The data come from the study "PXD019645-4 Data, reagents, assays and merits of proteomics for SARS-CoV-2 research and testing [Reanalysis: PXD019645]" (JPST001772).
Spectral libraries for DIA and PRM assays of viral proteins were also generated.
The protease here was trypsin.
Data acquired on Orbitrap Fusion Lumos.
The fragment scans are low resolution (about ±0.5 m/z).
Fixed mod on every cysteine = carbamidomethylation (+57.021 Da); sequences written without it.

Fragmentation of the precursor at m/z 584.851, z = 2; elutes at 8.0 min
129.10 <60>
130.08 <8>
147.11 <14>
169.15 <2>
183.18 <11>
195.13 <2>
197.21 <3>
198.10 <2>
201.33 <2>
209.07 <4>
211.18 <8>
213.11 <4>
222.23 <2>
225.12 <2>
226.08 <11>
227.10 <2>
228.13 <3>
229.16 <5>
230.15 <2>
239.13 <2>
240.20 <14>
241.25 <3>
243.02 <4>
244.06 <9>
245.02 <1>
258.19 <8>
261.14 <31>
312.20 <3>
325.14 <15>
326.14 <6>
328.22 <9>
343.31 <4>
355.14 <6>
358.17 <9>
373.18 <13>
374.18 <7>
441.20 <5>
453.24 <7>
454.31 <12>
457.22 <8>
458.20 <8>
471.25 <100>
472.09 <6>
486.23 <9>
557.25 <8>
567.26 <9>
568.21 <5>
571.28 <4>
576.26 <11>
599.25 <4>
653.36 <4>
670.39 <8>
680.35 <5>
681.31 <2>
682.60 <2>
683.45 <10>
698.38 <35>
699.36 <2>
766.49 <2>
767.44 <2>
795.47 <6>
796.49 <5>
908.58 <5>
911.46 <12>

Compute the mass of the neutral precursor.
Evaluating 2 × (m/z − 1.00728) gives 1167.687 Da.

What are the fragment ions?
147.11  y_1
261.14  y_2
374.18  y_3
471.25  y_4
683.45  y_6
911.46  y_8
258.19  b_2
373.18  b_3
486.23  b_4
698.38  b_6
795.47  b_7
908.58  b_8
129.10  y_1-18
244.06  y_2-17
453.24  y_4-18
454.31  y_4-17
240.20  b_2-18
355.14  b_3-18
567.26  b_5-18
680.35  b_6-18
670.39  a_6
472.09  y_4 iso1
699.36  b_6 iso1

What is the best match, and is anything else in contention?
1. KEDIVIPLNK | 99%

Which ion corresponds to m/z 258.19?
m/z 258.19 represents b_2, namely the first 2 residues (KE), charge 1+.

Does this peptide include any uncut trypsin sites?
The number of missed sites is 1: after K1.

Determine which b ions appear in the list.
b2, b3, b4, b6, b7 and b8.

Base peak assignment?
That's y_4 at m/z 471.25, in other words the last 4 residues (PLNK), charge 1+.